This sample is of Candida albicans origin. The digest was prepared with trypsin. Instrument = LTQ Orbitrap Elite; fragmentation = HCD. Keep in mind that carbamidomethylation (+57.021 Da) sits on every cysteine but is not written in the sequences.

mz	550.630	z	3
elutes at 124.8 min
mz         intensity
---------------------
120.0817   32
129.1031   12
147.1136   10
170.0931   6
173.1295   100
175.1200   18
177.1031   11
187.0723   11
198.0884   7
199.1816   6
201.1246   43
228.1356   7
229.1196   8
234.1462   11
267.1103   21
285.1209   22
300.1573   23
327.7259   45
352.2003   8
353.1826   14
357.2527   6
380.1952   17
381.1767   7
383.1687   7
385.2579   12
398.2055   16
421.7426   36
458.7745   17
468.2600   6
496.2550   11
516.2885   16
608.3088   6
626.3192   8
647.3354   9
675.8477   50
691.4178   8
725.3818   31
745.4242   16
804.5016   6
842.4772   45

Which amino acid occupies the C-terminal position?
That is arginine (R).

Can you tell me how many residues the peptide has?
It contains 14 residues.

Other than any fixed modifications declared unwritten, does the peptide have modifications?
No.

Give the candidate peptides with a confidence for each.
1) SLVGFDDFDLRPLR	confident

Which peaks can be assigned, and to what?
173.1295 [a2] | 675.8477 [y11(2+)] | 327.7259 [y5(2+)] | 201.1246 [b2] | 120.0817 [immonium F] | 725.3818 [y12(2+)] | 175.1200 [y1] | 458.7745 [y7(2+)] | 516.2885 [y8(2+)] | 385.2579 [y3] | 647.3354 [y10(2+)] | 229.1196 [int(DL)]

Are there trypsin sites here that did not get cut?
Zero.

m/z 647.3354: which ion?
m/z 647.3354 is y10(2+): the last 10 residues (FDDFDLRPLR), charge 2+.

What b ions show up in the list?
b2.

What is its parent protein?
Oxidoreductase (FET33, Q5A503), residues 326 to 339.